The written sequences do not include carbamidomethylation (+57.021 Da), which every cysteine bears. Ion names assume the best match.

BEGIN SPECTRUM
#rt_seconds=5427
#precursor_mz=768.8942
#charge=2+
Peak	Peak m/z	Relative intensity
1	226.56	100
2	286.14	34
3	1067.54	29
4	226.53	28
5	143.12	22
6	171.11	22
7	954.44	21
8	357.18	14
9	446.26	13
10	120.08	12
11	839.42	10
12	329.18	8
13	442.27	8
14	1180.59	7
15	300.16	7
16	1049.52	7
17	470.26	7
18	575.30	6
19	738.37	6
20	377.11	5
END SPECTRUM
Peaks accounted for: 143.12 = a2; 171.11 = b2; 286.14 = b3; 300.16 = int(LDA); 329.18 = a4; 357.18 = b4; 442.27 = a5; 446.26 = y4; 470.26 = b5; 575.30 = y5; 738.37 = y6; 839.42 = y7; 954.44 = y8; 1049.52 = y9-H2O; 1067.54 = y9; 1180.59 = y10
Top candidate: GLDALLDTYEGLEK
Confidence: 0.99
Molecular formula: C68H109N15O25
Bonds covered: 9 of 13
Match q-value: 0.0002
Source protein: alcohol dehydrogenase (FOMPIDRAFT_1023704, S8FQI9)
Residues: 334-347
Precursor neutral mass: 1535.774 Da

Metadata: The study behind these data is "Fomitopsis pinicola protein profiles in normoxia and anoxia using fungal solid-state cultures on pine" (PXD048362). Species: Fomitopsis pinicola. The proteins underwent trypsin digestion. The data come from Orbitrap Exploris 480.